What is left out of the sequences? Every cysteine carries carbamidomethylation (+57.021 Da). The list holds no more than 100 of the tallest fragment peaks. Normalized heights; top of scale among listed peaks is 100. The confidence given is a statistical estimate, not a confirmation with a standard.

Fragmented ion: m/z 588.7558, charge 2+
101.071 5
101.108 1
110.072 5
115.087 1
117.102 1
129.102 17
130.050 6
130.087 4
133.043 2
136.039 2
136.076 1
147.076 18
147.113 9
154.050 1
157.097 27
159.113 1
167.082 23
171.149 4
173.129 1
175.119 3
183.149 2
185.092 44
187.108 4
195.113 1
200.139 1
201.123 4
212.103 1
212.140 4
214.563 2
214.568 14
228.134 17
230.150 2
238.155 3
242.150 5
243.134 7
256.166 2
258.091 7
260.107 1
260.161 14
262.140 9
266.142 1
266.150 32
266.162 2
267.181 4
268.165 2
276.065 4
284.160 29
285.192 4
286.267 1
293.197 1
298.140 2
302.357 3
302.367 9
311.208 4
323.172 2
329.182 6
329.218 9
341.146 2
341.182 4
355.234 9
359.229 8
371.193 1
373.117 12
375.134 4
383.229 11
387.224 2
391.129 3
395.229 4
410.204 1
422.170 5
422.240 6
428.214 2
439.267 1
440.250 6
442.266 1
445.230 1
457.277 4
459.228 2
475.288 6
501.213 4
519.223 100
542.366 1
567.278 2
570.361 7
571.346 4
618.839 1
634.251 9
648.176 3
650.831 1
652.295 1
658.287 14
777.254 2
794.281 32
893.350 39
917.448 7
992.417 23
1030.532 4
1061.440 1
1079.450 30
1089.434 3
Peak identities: [(147.11, "y1"), (262.14, "y2"), (422.17, "y3"), (519.22, "y4"), (634.25, "y5"), (794.28, "y6"), (893.35, "y7"), (992.42, "y8"), (1079.45, "y9"), (185.09, "b2"), (284.16, "b3"), (383.23, "b4"), (658.29, "b6"), (129.10, "y1-H2O"), (130.09, "y1-NH3"), (501.21, "y4-H2O"), (777.25, "y6-NH3"), (1061.44, "y9-H2O"), (167.08, "b2-H2O"), (266.15, "b3-H2O"), (157.10, "a2"), (256.17, "a3"), (355.23, "a4"), (159.11, "int(SV-CO)"), (187.11, "int(SV)"), (258.09, "int(PC)"), (260.11, "int(VC)"), (276.07, "int(CD)"), (373.12, "int(CDP)"), (375.13, "int(VCD)"), (101.11, "immonium K"), (133.04, "immonium C(cam)")]
Peptide call: PSVVCDPCDK
Certainty: 99%
Next best: none found
Mods: only the fixed ones; Elemental formula: C47H77N13O18S2; Monoisotopic mass: 1175.4951 Da; Mass error: +1.7 ppm; Explained intensity: 66%; Backbone bonds with an ion: 9 of 9; Observed mass: 1175.497 Da

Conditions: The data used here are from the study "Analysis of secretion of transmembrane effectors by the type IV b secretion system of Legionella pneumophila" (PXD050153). Sample origin: Legionella pneumophila. The sample was digested using trypsin. Note that the data were acquired on Q Exactive with HCD fragmentation.